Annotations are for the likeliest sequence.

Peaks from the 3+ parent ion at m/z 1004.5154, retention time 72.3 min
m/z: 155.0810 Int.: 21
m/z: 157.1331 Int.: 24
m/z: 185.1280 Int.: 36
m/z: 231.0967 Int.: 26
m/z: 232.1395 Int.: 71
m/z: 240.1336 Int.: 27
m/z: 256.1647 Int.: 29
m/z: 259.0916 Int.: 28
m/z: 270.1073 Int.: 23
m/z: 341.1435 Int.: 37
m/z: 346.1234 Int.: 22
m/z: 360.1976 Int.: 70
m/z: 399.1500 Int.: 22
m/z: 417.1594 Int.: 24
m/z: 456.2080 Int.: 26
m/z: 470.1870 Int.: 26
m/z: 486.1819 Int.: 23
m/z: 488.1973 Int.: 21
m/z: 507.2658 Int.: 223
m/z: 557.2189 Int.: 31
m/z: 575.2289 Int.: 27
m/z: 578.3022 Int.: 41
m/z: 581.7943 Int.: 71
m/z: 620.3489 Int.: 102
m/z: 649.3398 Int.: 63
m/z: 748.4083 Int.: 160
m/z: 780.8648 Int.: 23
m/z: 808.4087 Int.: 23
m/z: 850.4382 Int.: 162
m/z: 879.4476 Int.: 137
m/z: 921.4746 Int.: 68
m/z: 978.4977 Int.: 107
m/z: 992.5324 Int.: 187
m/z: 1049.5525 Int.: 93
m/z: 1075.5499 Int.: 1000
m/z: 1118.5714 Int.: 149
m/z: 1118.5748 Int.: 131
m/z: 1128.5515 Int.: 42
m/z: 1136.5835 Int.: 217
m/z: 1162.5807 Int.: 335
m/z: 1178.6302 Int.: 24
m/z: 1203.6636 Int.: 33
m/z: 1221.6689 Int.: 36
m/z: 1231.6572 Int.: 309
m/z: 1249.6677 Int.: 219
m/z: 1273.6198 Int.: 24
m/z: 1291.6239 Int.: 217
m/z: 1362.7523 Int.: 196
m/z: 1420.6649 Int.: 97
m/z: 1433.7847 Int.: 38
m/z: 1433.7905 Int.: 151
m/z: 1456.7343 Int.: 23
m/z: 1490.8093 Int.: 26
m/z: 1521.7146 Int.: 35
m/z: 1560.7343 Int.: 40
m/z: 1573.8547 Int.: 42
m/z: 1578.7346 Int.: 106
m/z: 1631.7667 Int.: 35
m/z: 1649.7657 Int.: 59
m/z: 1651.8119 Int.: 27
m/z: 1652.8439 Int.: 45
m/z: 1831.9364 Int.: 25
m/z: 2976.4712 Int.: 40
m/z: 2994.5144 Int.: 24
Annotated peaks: y2 +GR = 232.1395, y3 +Q = 360.1976, y4 +F = 507.2658, y5 +I = 620.3489, y7 +TE = 850.4382, y8 +A = 921.4746, y9 +G = 978.4977, y10 +P = 1075.5499, y11 +S = 1162.5807, y11^2 = 581.7943, y12 +E = 1291.6239, y13 +E = 1420.6649, y14 +T = 1521.7146, y15 +G = 1578.7346, y16 +A = 1649.7657, b2 +AL = 185.1280, b3 +A = 256.1647, b7 = 578.3022, b8 +A = 649.3398, b9 +V = 748.4083, b10 +M = 879.4476, b11 +L = 992.5324, b12 +G = 1049.5525, b13 +S = 1136.5835, b14 +L = 1249.6677, b15 +L = 1362.7523, b16 +A = 1433.7905, b17 +G = 1490.8093, y12-H2O = 1273.6198, y15-H2O = 1560.7343, y15-H2O^2 = 780.8648, y16-H2O = 1631.7667, b13-H2O = 1118.5748, b14-H2O = 1231.6572, b18-H2O = 1573.8547, b20-H2O = 1831.9364, a2 = 157.1331, a14 = 1221.6689, int PG = 155.0810, int TE = 231.0967, int EE = 259.0916, int EES = 346.1234, int GTEE = 417.1594, int PGATE = 456.2080
Best hit: ALAAGGHAVMLGSLLAGTEESPGATEIFQGR
Posterior probability: 99%
Next best: n/a
Backbone bonds with an ion: 24 of 30
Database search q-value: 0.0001
Organism: Staphylococcus aureus
Measured neutral mass: 3010.524 Da
Order not fixed by the main ion series: A1-L2, A4-H7, T25-E26, G30-R31

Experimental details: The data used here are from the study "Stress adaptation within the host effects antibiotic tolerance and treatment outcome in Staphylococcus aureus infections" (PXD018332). This one is from Staphylococcus aureus. The study asks how host-mediated stress (acidic pH, neutrophils, murine abscesses) and antibiotic treatment promote antibiotic-tolerant persisters in Staphylococcus aureus. Proteomics of insoluble protein fractions was used to link protein aggregation with dormancy and regrowth. enzyme=trypsin. Analysis was carried out on Q Exactive.